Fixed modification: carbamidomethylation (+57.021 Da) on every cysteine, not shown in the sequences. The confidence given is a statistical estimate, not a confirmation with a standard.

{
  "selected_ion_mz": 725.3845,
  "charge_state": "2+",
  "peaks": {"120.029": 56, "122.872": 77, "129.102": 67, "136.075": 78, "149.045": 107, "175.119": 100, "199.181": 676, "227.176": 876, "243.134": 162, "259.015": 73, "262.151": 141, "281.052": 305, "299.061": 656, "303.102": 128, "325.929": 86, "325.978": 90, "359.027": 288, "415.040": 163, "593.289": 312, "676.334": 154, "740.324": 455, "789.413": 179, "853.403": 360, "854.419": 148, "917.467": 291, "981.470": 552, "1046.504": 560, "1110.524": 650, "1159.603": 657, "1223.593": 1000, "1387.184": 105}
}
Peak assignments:
| m/z | ion |
|---|---|
| 175.12 | y1 |
| 262.15 | y2 |
| 593.29 | y5 |
| 740.32 | y6 |
| 853.40 | y7 |
| 981.47 | y8 |
| 1223.59 | y10 |
| 227.18 | b2 |
| 789.41 | y7-CH4SO |
| 917.47 | y8-CH4SO |
| 1159.60 | y10-CH4SO |
| 199.18 | a2 |
| 243.13 | int(LE) |
Proposed peptide: ILLEQIM(+15.99)TTESR
How sure: confident
Could also be: n/a
PTMs: oxidation on M7 | Formula: C61H108N16O22S | Explained intensity: 60% | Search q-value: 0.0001 | Protein: Non-structural maintenance of chromosomes element 1 homolog (LOC113496630, A0A7E5VTS0) | Protein positions: 99-110 | Species: Trichoplusia ni

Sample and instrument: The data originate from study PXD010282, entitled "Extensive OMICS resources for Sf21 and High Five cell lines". The study covers Spodoptera frugiperda and Trichoplusia ni. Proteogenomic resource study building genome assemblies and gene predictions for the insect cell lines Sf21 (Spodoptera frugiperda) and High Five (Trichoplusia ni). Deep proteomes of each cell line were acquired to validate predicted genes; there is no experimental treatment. Protease: trypsin. The software merged each recognised isotope cluster into one peak at charge 1.